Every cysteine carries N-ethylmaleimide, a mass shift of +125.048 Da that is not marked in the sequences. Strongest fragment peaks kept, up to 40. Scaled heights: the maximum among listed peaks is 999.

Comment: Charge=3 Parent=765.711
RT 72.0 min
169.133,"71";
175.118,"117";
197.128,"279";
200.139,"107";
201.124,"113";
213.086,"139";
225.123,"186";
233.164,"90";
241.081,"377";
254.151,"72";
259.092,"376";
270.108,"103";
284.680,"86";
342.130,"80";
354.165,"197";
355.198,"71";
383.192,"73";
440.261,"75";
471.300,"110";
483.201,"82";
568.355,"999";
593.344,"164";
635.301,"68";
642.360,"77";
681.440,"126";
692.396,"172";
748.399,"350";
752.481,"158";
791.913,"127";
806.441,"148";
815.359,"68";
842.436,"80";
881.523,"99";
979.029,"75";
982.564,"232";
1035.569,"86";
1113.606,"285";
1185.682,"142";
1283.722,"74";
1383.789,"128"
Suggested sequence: [Gln->pyro-Glu]-QLEEETSPDGIMTEALPPARK (prob. 99%)
Elemental formula: C98H159N25O36S | Calculated mass: 2294.1100 Da | Explained intensity: 71% | Bond coverage: 14 of 20 | Stretches of unproven order: Q1-L2, P8-D9, G10-I11, P18-K21
Identified fragments: a2+ (197.13), int PD (213.09), b2+ (225.12), int EE-H2O (241.08), int EE (259.09), int PDG (270.11), y5++ (284.68), b3+ (354.17), int PDGI (383.19), y4+ (471.30), b4+ (483.20), y5+ (568.36), y12++ (642.36), y6+ (681.44), y14++ (748.40), y7+ (752.48), y15++ (791.91), y16++ (842.44), y8+ (881.52), y9+ (982.56), y10+ (1113.61), y12+ (1283.72)

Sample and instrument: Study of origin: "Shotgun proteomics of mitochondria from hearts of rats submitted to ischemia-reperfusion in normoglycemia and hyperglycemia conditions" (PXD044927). Organism: Rattus norvegicus. Recorded for this sample: material: cardiac mitochondria; treatment: ex vivo ischemia-reperfusion; medium: hyperglycemic Krebs-Henseleit buffer. Peptides were produced with trypsin as the protease. The measurements were made on Q Exactive HF.